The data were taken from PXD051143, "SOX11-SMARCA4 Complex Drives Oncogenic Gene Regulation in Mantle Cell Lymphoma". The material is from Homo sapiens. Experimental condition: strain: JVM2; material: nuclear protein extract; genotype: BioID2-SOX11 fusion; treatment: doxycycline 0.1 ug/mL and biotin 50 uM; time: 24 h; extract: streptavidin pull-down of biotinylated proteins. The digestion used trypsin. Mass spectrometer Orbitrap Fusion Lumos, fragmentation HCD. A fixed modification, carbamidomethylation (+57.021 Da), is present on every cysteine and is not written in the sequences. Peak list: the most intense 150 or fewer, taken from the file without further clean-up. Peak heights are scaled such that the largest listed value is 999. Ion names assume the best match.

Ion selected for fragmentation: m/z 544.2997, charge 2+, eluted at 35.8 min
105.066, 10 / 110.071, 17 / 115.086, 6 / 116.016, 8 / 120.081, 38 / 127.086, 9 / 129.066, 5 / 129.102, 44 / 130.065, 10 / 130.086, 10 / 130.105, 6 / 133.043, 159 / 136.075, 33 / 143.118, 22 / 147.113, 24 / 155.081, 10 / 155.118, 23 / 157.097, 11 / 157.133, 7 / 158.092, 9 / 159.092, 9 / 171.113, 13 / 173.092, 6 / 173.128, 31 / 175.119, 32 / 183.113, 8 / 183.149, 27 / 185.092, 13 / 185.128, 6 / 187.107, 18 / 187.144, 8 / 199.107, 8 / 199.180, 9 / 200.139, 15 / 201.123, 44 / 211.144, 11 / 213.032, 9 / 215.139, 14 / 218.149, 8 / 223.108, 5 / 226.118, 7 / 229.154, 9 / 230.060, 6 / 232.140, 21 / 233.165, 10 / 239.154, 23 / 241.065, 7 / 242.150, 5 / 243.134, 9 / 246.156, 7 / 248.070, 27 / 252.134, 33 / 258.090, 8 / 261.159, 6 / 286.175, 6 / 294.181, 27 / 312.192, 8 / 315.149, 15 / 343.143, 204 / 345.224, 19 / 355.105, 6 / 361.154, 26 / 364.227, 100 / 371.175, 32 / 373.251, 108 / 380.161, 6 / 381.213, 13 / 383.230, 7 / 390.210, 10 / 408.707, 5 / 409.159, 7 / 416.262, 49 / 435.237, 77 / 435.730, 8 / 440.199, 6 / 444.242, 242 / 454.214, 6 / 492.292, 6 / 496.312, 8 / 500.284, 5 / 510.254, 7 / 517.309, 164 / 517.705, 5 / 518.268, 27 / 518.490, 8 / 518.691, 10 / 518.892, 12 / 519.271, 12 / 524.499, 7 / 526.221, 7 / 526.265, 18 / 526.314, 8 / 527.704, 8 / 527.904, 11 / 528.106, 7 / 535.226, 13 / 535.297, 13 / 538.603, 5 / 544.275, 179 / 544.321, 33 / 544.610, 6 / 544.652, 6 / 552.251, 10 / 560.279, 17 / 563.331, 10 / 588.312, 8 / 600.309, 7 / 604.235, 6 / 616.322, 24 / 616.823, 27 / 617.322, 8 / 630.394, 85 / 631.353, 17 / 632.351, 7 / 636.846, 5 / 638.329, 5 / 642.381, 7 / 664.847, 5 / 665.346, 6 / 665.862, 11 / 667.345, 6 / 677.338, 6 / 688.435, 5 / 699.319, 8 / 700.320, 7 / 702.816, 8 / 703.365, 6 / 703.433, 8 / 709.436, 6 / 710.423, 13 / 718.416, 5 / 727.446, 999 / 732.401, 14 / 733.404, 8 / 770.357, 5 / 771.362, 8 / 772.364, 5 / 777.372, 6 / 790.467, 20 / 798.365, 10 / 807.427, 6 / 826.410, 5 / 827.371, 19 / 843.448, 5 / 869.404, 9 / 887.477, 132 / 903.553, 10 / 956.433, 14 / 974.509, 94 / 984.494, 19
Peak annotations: 175.119 y1; 232.140 y2; 345.224 y3; 416.262 y4; 517.309 y5; 630.394 y6; 727.446 y7; 364.227 y7++; 887.477 y8; 444.242 y8++; 974.509 y9; 201.123 b2; 361.154 b3; 158.092 y1-NH3; 500.284 y5-NH3; 709.436 y7-H2O; 710.423 y7-NH3; 435.237 y8-H2O++; 435.730 y8-NH3++; 183.113 b2-H2O; 343.143 b3-H2O; 440.199 b4-H2O; 173.128 a2; 535.297 parent-H2O++; 143.118 internal LG-CO; 155.081 internal TA-H2O; 157.133 internal AL-CO; 171.113 internal LG; 173.092 internal TA; 183.149 internal PI-CO; 185.128 internal AL; 187.144 internal IT-CO; 211.144 internal PI; 215.139 internal IT; 230.060 internal SC-H2O; 242.150 internal ALG; 248.070 internal SC; 258.090 internal CP; 286.175 internal ITA; 294.181 internal PIT-H2O; 312.192 internal PIT; 371.175 internal CPI; 383.230 internal PITA; 496.312 internal PITAL; 133.043 immonium C(cam)
Putative peptide: LSCPITALGR
Confidence: 0.99
Not ruled out: nothing close
Modified residues: only the fixed ones | Share of listed intensity explained: 66% | Source protein: Probable ATP-dependent RNA helicase DHX37 (DHX37, Q8IY37) | Position in protein: 764-773 | Protein's organism: Homo sapiens | Residues whose order the peaks leave open: none